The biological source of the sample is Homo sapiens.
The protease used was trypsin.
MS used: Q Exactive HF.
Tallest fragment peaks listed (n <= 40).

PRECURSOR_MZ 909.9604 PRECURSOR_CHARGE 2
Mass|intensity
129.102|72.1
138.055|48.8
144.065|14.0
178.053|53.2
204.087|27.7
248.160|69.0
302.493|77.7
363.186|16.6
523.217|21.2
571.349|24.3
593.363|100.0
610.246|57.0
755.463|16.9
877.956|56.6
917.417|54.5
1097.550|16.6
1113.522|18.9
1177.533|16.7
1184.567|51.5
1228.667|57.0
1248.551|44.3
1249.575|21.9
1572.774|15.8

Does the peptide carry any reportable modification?
Reportable modification: yes; oxidation on M8 and carbamidomethylation on C13.

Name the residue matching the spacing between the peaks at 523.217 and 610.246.
The step is 87.029; serine (S) has residue mass 87.032 and matches it.

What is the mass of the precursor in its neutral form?
1817.906 Da, calculated as (m/z − 1.00728) × 2.

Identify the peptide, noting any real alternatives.
KITEVALM[+15.9949]GHLSC[+57.0215]DTK, secure

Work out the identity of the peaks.
129.102,y1-H2O
248.160,y2
610.246,y5
877.956,parent-CH4SO^2
917.417,y8
1184.567,y11-CH4SO
571.349,b5
523.217,y4
755.463,b7
1177.533,y10
363.186,y3

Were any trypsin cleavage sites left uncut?
The sequence shows 1: after K1.

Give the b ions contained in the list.
b5 and b7.